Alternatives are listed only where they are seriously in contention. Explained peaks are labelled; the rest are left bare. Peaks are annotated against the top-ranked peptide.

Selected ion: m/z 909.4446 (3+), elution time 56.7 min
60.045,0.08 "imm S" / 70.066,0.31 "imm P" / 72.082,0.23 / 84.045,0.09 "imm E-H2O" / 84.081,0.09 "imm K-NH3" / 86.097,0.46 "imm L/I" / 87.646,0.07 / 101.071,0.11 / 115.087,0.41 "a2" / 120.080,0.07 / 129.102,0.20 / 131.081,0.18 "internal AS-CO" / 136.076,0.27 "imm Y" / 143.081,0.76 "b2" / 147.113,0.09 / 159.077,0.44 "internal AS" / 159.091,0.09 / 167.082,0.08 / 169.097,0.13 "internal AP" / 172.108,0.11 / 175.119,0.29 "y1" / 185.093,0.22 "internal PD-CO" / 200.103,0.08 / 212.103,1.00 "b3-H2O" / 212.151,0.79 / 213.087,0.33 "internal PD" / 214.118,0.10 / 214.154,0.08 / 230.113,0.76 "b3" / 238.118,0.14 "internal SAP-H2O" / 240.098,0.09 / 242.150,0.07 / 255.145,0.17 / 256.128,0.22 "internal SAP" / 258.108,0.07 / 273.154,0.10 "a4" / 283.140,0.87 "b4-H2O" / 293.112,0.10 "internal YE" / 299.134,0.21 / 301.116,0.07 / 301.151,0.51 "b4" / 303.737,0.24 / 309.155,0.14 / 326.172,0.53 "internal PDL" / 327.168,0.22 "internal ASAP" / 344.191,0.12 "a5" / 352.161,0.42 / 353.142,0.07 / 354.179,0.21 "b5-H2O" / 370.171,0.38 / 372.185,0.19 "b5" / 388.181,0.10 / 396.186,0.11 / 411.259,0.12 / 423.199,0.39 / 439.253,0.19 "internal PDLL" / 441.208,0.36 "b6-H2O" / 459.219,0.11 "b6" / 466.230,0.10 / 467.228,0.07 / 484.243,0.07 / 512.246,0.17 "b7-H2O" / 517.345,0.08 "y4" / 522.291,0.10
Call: AASAASAPDLLTTESMDLGDYETLKR (prob. 0.90)
Chemical formula: C115H188N30O44S
Calculated monoisotopic mass: 2725.3116 Da
Precursor mass error: +0.1 ppm
Explained intensity: 66%
Cleavages seen: 7 of 25
Residues the ladder does not order: A7-E22, T23-K25

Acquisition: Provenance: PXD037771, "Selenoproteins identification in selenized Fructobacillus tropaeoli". Source organism: Fructobacillus tropaeoli. Recorded for this sample: strain: CRL 2034; material: cell-free extract; medium: MRSf; time: 24 h growth; extract: size-exclusion chromatography selenium peak fraction, trypsin digest. The digesting enzyme was trypsin. Mass spectrometer: Q Exactive HF. Fragmentation method: HCD.